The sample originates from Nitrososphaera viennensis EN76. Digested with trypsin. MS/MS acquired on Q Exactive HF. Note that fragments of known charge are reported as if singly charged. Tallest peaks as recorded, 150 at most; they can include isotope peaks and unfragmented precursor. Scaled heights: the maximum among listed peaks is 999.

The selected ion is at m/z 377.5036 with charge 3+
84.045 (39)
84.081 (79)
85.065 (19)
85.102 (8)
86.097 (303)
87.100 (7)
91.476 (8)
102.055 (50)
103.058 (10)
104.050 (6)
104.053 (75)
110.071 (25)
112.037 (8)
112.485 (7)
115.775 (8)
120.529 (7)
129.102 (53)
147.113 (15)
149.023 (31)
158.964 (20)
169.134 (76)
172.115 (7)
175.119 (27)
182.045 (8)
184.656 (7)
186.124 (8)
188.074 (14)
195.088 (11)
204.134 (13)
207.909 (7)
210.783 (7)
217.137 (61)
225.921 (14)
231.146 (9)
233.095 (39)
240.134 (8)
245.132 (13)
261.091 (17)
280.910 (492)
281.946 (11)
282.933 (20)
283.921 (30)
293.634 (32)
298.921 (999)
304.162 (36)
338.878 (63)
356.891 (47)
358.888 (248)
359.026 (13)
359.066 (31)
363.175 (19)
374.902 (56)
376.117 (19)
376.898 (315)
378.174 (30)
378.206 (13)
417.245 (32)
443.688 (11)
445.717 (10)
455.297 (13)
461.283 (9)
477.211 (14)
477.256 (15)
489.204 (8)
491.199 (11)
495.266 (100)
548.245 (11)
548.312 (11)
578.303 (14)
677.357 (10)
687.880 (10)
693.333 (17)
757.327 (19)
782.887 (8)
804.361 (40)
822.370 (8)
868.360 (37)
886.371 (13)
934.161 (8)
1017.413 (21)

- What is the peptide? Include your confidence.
  1. IMEDM[+15.9949]PGHGK (0.99)

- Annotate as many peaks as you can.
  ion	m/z
immonium L/I	86.097
y(5)	495.266
immonium K-NH3	84.081
immonium M	104.053
a(2)	217.137
y(1)-H2O	129.102
immonium E	102.055
immonium E-H2O	84.045
y(8)-H2O	868.360
immonium H	110.071
y(9)	1017.413
internal MED	376.117
y(7)	757.327
y(7)-CH4SO	693.333
y(1)	147.113
y(6)-CH4SO	578.303
y(2)	204.134
b(2)	245.132
y(8)	886.371
y(8)²⁺	443.688
immonium E 13C	103.058
y(8)-CH4SO	822.370
y(2)-H2O	186.124
b(4)	489.204
immonium L/I 13C	87.100